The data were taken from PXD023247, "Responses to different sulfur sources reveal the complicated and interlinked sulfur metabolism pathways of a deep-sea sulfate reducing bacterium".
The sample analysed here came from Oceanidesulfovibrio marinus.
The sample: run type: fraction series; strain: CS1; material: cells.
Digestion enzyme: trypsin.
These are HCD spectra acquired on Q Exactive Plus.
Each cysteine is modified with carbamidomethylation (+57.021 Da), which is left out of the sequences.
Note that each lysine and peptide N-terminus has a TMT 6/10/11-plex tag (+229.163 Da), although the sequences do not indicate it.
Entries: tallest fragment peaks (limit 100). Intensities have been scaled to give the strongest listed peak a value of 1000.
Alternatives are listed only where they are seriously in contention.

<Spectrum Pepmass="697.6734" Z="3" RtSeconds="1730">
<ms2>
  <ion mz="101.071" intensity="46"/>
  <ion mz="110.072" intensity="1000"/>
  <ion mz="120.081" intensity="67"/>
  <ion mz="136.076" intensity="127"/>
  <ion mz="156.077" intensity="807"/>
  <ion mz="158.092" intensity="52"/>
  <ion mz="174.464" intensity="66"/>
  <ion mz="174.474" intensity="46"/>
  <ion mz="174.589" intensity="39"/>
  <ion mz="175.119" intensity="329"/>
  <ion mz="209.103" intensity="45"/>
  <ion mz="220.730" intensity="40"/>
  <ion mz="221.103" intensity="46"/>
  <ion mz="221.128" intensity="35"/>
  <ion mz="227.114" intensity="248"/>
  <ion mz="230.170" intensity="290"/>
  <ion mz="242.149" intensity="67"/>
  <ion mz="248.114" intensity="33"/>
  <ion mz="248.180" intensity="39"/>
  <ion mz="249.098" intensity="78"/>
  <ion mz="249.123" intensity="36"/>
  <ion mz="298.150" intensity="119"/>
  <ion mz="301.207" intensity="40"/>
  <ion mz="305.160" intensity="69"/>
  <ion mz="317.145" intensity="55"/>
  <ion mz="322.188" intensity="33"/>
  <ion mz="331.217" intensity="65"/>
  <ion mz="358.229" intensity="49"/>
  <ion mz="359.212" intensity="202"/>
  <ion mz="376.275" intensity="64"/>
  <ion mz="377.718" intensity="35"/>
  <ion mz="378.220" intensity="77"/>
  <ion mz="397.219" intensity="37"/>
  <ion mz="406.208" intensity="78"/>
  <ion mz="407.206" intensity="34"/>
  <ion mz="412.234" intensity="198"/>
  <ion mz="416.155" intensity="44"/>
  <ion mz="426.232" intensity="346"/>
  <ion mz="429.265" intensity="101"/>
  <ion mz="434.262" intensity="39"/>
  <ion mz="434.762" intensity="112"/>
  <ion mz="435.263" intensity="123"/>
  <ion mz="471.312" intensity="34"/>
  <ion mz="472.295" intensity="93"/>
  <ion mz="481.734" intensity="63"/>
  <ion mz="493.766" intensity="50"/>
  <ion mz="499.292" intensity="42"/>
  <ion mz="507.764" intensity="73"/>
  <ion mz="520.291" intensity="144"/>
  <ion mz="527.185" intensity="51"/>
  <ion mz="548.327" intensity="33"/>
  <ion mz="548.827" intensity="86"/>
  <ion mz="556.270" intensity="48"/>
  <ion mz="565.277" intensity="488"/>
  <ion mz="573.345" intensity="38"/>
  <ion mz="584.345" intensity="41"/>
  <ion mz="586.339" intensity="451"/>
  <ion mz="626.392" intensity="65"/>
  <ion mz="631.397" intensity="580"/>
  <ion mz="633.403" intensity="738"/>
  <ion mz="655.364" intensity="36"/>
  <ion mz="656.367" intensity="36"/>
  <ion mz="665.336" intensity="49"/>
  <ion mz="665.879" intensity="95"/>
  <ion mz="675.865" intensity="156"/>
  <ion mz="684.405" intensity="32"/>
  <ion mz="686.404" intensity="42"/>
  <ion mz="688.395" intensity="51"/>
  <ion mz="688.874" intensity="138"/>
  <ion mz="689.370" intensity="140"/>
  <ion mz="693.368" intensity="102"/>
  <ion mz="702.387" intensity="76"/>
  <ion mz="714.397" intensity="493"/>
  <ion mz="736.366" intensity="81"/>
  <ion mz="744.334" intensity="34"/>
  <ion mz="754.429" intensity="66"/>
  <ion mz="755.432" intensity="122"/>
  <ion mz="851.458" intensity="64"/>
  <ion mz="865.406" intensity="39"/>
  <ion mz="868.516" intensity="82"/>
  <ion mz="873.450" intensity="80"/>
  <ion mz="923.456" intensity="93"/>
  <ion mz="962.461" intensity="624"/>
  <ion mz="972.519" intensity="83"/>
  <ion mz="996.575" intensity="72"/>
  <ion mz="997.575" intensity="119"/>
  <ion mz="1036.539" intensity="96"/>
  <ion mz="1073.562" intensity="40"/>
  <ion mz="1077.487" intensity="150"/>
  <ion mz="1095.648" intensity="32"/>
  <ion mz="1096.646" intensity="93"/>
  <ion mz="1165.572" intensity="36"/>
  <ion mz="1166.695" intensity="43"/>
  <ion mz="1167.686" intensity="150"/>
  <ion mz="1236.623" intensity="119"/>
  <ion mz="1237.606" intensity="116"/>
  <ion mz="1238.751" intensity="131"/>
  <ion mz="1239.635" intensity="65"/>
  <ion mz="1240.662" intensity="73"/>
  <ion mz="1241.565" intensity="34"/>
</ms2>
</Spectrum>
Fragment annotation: y1+ at 175.119, y3+ at 407.206, y4+ at 520.291, y6+ at 736.366, y7+ at 865.406, y8+ at 962.461, y8++ at 481.734, y9+ at 1077.487, b1+ at 358.229, b2+ at 471.312, b3+ at 586.339, b4+ at 714.397, b5+ at 851.458, b5++ at 426.232, b6++ at 507.764, b7++ at 565.277, y1-NH3+ at 158.092, y12-H2O++ at 744.334, b7-H2O++ at 556.270, a4+ at 686.404, internal HYD at 416.155, imm(Q) at 101.071, imm(H) at 110.072, imm(Y) at 136.076, cleaved tag at 230.170
Candidate peptides:
* QLDQHYDPETDLMTR, confident
Modified residues: only the fixed ones
Error: +2.0 ppm
Explained intensity: 40%
Bond coverage: 12 of 14
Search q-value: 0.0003
Order not fixed by the main ion series: T10-D11, M13-T14
Probable co-eluting peptide: EITENGVTFR [z=2] - y2+ at 322.188, b2+ at 472.295, b3+ at 573.345, y6+ at 693.368, b4+ at 702.387, b6+ at 873.450, y8+ at 923.456, b7+ at 972.519, y9+ at 1036.539, b8+ at 1073.562